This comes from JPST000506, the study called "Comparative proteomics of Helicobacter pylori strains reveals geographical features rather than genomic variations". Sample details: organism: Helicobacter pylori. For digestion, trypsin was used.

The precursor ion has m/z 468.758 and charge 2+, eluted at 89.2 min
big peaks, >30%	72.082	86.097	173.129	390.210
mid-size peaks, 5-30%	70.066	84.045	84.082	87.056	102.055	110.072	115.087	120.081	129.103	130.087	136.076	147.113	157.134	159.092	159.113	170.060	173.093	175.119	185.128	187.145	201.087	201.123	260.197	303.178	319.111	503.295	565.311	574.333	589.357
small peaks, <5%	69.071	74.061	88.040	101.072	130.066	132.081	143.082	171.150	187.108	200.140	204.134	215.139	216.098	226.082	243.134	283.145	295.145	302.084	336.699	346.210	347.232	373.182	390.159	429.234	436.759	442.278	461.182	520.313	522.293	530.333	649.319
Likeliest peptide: SLM(ox)LESLK, 99%
Modified residues: oxidation on M3
Monoisotopic mass: 935.4998 Da
Cleavages seen: 5 of 7
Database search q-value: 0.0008
Assigned peaks: Imm-E-H2O at 84.045 | Imm-K-NH3 at 84.082 | Imm-L/I at 86.097 | Imm-E at 102.055 | y1-H2O at 129.103 | y1-NH3 at 130.087 | y1 at 147.113 | a2 at 173.129 | b2 at 201.123 | y2 at 260.197 | y3 at 347.232 | p-CH4SO^2+ at 436.759 | y5 at 589.357